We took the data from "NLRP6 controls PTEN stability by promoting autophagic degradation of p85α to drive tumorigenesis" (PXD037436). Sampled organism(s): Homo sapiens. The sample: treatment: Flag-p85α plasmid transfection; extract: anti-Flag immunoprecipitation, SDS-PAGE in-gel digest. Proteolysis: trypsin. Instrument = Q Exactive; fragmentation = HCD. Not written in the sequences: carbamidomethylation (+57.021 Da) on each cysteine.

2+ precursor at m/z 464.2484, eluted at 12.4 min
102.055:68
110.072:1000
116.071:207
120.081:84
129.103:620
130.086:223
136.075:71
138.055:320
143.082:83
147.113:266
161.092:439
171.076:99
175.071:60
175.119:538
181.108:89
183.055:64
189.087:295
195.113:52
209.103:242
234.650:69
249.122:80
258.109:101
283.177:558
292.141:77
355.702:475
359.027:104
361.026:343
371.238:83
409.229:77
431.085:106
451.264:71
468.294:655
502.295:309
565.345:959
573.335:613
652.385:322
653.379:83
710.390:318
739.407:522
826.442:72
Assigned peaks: 175.119 [y(1)], 371.238 [y(3)], 468.294 [y(4)], 234.650 [y(4)++], 565.345 [y(5)], 283.177 [y(5)++], 739.407 [y(7)], 826.442 [y(8)], 189.087 [b(2)], 451.264 [y(4)-NH3], 171.076 [b(2)-H2O], 258.109 [b(3)-H2O], 161.092 [a(2)], 175.071 [internal SS], 195.113 [internal PP]
Match: TSSSPPPVR (prob. 99%)
Mods: none | Explained intensity: 42% | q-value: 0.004 | Protein match: Serine/arginine repetitive matrix protein 1 (SRRM1, Q8IYB3) | Stretches of unproven order: P7-V8